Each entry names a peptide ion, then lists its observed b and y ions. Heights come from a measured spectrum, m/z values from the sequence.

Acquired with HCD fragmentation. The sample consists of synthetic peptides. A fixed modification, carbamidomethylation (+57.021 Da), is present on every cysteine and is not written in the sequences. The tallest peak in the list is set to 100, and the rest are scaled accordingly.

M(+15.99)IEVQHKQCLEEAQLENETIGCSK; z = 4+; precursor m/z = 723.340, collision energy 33
147.113;17.0 [y1] 234.145;20.0 [y2] 261.127;22.0 [b2] 390.169;22.0 [b3] 394.175;19.0 [y3] 451.197;100.0 [y4]
489.238;9.0 [b4] 538.253;10.0 [b13+++] 564.281;49.0 [y5] 665.329;60.0 [y6] 675.322;7.0 [y12++] 706.837;12.0 [b11++]
739.843;6.0 [y13++] 754.355;4.0 [b6] 771.358;19.0 [b12++] 776.360;8.0 [b19+++] 794.371;22.0 [y7] 806.877;32.0 [b13++]
870.906;33.0 [b14++] 908.414;48.0 [y8] 927.448;8.0 [b15++] 991.969;6.0 [b16++] 1037.457;18.0 [y9] 1150.541;8.0 [y10]

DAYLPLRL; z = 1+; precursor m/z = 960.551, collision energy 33
187.071;3.0 [b2] 288.203;5.0 [y2] 350.135;41.0 [b3] 463.219;7.0 [b4] 498.340;20.0 [y4] 560.271;5.0 [b5]
611.424;5.0 [y5] 774.487;4.0 [y6] 829.457;13.0 [b7] 845.524;100.0 [y7]

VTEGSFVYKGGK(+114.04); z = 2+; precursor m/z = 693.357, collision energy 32
201.123;33.0 [b2] 261.156;43.0 [y1] 387.187;2.0 [b4] 456.751;3.0 [y7++] 474.219;6.0 [b5] 503.294;43.0 [y4]
528.777;2.0 [y9++] 593.299;8.0 [y10++] 621.288;4.0 [b6] 643.822;12.0 [y11++] 666.357;100.0 [y5] 765.425;54.0 [y6]
912.494;45.0 [y7] 999.526;30.0 [y8] 1056.547;93.0 [y9] 1125.557;2.0 [b11] 1185.590;60.0 [y10] 1286.638;15.0 [y11]

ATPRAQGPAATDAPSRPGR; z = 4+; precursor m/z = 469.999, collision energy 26
173.092;8.0 [b2] 370.712;12.0 [y7++] 399.211;4.0 [y12+++] 418.218;1.0 [y13+++] 428.225;2.0 [y8++] 478.749;6.0 [y9++]
514.268;9.0 [y10++] 549.786;7.0 [y11++] 568.968;100.0 [y17+++] 598.313;3.0 [y12++] 602.650;2.0 [y18+++] 626.823;2.0 [y13++]
682.363;3.0 [b7]